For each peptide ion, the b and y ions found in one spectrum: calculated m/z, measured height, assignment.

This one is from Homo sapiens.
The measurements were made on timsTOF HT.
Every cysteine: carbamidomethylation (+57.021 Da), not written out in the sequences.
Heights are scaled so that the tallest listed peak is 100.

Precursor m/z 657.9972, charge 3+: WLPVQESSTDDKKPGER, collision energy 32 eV
[
357.716 [100] (y6++)
397.223 [27] (b3+)
415.230 [98] (y7++)
458.236 [35] (y4+)
586.331 [54] (y5+)
610.299 [26] (y11++)
674.821 [52] (y12++)
714.426 [22] (y6+)
738.850 [18] (y13++)
788.384 [51] (y14++)
829.453 [46] (y7+)
836.910 [83] (y15++)
893.453 [25] (y16++)
944.480 [23] (y8+)
1132.559 [32] (y10+)
]

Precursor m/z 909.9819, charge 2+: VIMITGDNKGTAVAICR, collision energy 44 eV
[
213.160 [39] (b2+)
344.200 [65] (b3+)
448.234 [46] (y3+)
457.284 [46] (b4+)
618.339 [32] (y5+)
730.380 [62] (b7+)
844.423 [69] (b8+)
847.445 [52] (y8+)
972.518 [59] (b9+)
1089.583 [30] (y10+)
1130.587 [75] (b11+)
1204.610 [50] (y11+)
1261.632 [46] (y12+)
1362.679 [100] (y13+)
1475.764 [40] (y14+)
1606.804 [23] (y15+)
]

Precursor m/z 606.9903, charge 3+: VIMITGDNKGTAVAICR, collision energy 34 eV
[
618.339 [25] (y5+)
631.320 [77] (y12++)
681.843 [97] (y13++)
738.385 [100] (y14++)
790.424 [27] (y7+)
803.906 [76] (y15++)
847.445 [31] (y8+)
]

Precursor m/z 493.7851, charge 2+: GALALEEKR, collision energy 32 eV
[
303.214 [57] (y2+)
313.187 [50] (b4+)
432.257 [36] (y3+)
561.299 [100] (y4+)
674.383 [46] (y5+)
745.420 [37] (y6+)
858.504 [21] (y7+)
]

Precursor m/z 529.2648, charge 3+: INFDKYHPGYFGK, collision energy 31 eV
[
228.134 [63] (b2+)
351.203 [17] (y3+)
391.198 [44] (b6++)
459.727 [100] (b7++)
514.266 [38] (y4+)
571.287 [38] (y5+)
606.296 [44] (y10++)
668.340 [41] (y6+)
679.830 [22] (y11++)
691.830 [33] (b11++)
736.852 [73] (y12++)
805.399 [65] (y7+)
968.462 [25] (y8+)
]

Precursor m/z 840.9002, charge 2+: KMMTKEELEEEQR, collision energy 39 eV
[
492.231 [36] (b4+)
620.326 [63] (b5+)
690.305 [60] (y5+)
932.432 [93] (y7+)
991.495 [44] (b8+)
1061.475 [53] (y8+)
1189.570 [80] (y9+)
1290.617 [100] (y10+)
]

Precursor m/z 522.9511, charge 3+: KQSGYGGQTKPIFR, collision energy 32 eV
[
257.161 [62] (b2+)
311.153 [88] (b6++)
322.187 [58] (y2+)
435.271 [52] (y3+)
454.217 [38] (b9++)
502.288 [56] (y9++)
532.324 [92] (y4+)
564.278 [48] (b5+)
583.819 [100] (y10++)
612.330 [34] (y11++)
621.299 [28] (b6+)
655.846 [84] (y12++)
660.419 [41] (y5+)
678.321 [53] (b7+)
719.875 [39] (y13++)
761.467 [25] (y6+)
806.379 [24] (b8+)
889.525 [29] (y7+)
907.427 [39] (b9+)
1003.568 [50] (y9+)
1035.522 [46] (b10+)
]

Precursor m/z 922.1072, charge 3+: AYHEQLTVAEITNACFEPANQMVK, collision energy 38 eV
[
394.210 [100] (y7++)
505.280 [35] (y4+)
507.256 [44] (b9++)
571.777 [41] (b10++)
628.320 [48] (b11++)
629.268 [23] (b5+)
678.843 [95] (b12++)
735.865 [43] (b13++)
742.352 [36] (b6+)
771.383 [55] (b14++)
787.413 [19] (y7+)
843.400 [19] (b7+)
851.399 [45] (b15++)
876.408 [77] (y15++)
916.456 [23] (y8+)
924.933 [29] (b16++)
942.468 [21] (b8+)
1013.505 [32] (b9+)
1063.524 [27] (y9+)
1142.548 [40] (b10+)
1223.555 [37] (y10+)
1255.632 [19] (b11+)
1294.592 [20] (y11+)
1309.604 [25] (b23++)
1408.635 [51] (y12+)
1509.682 [11] (y13+)
]

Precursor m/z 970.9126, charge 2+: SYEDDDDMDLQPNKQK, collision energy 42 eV
[
610.199 [50] (b5+)
614.362 [51] (y5+)
742.421 [36] (y6+)
855.505 [100] (y7+)
970.532 [27] (y8+)
]

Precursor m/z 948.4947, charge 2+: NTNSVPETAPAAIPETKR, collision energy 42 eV
[
417.173 [68] (b4+)
516.241 [54] (b5+)
630.357 [51] (y5+)
914.421 [45] (b9+)
982.568 [75] (y9+)
1053.605 [30] (y10+)
1380.748 [100] (y13+)
]

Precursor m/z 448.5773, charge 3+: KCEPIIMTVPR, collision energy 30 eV
[
272.172 [72] (y2+)
289.133 [85] (b2+)
371.240 [68] (y3+)
418.175 [53] (b3+)
472.288 [100] (y4+)
515.228 [44] (b4+)
585.307 [58] (b10++)
603.328 [55] (y5+)
628.312 [79] (b5+)
716.412 [72] (y6+)
741.396 [32] (b6+)
]

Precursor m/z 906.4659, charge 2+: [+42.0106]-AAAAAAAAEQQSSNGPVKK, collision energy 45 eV
[
327.166 [80] (b4+)
398.203 [100] (b5+)
469.241 [86] (b6+)
528.350 [27] (y5+)
540.278 [94] (b7+)
611.315 [50] (b8+)
642.393 [57] (y6+)
729.425 [54] (y7+)
740.357 [22] (b9+)
816.457 [55] (y8+)
868.416 [18] (b10+)
944.516 [34] (y9+)
996.474 [35] (b11+)
1072.575 [45] (y10+)
1201.617 [28] (y11+)
1272.654 [29] (y12+)
1343.691 [63] (y13+)
1414.729 [31] (y14+)
]

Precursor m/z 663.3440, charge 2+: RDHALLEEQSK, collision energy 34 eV
[
409.194 [49] (b3+)
480.231 [100] (b4+)
491.246 [27] (y4+)
593.315 [34] (b5+)
620.289 [79] (y5+)
706.399 [45] (b6+)
835.442 [65] (b7+)
846.457 [78] (y7+)
917.494 [29] (y8+)
964.485 [36] (b8+)
1092.543 [43] (b9+)
1169.580 [25] (y10+)
1179.575 [39] (b10+)
]

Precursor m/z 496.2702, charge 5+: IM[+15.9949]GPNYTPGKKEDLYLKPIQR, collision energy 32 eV
[
261.127 [59] (b2+)
318.148 [25] (b3+)
416.262 [25] (y3+)
513.314 [100] (y4+)
515.824 [21] (y8++)
529.244 [24] (b5+)
573.338 [28] (y9++)
641.409 [21] (y5+)
692.307 [28] (b6+)
754.493 [11] (y6+)
917.557 [9] (y7+)
1274.710 [12] (y10+)
]